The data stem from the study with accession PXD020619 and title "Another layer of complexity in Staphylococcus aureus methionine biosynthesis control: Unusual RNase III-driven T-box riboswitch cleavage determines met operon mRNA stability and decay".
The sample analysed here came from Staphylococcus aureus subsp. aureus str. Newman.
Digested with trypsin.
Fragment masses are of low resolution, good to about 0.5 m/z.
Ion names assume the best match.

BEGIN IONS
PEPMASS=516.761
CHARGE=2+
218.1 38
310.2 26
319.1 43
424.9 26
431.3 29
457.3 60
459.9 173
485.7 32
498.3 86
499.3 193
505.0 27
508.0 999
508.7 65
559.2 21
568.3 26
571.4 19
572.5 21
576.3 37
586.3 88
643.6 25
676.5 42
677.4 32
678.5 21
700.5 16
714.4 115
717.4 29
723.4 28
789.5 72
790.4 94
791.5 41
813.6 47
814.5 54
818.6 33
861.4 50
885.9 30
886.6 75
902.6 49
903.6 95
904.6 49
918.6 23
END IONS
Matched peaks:
310.2 → y(2)
319.1 → b(3)
431.3 → y(6)^2
457.3 → y(3)
459.9 → y(7)^2
508.0 → precursor-H2O^2
559.2 → b(5)-NH3
568.3 → y(4)-H2O
576.3 → b(5)
586.3 → y(4)
714.4 → y(5)
723.4 → b(6)
861.4 → y(6)
886.6 → b(7)
918.6 → y(7)
Sequences that fit:
  NGFKEFYK (99%)
Modified residues: none | Chemical formula: C50H69N11O13 | Matched intensity: 59% | Cleavages seen: 7 of 7 | Protein's organism: Staphylococcus aureus | Precursor neutral mass: 1031.507 Da | Order not shown by the fragments: none